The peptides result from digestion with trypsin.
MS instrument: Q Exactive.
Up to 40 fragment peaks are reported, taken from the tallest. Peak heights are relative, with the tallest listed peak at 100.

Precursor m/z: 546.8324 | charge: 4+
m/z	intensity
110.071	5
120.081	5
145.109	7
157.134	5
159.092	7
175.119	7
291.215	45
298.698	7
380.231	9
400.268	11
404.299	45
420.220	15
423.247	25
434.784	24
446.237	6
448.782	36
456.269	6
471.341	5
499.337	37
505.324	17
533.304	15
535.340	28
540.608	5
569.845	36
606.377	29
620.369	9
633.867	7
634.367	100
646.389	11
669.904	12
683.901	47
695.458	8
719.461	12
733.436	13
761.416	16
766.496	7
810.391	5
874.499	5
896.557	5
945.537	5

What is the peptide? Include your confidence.
[+144.1021]-K[+144.1021]ALTGHLEEVVLAMLK[+144.1021]
How sure: very strong

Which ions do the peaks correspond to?
ion	m/z
Imm-H	110.071
intact tag	145.109
y1	291.215
b8(3+)	380.231
y2	404.299
b9(3+)	423.247
b6(2+)	448.782
b10(3+)	456.269
b7(2+)	505.324
y3	535.340
b8(2+)	569.845
y4	606.377
b9(2+)	634.367
b10(2+)	683.901
y5	719.461
b11(2+)	733.436
b6	896.557

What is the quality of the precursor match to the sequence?
theoretical_mz=546.8342; error=-3.3 ppm.

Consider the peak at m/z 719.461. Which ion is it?
m/z 719.461 represents y5, namely the last 5 residues (LAMLK), charge 1+.

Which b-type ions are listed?
b6, b7, b8, b9, b10 and b11.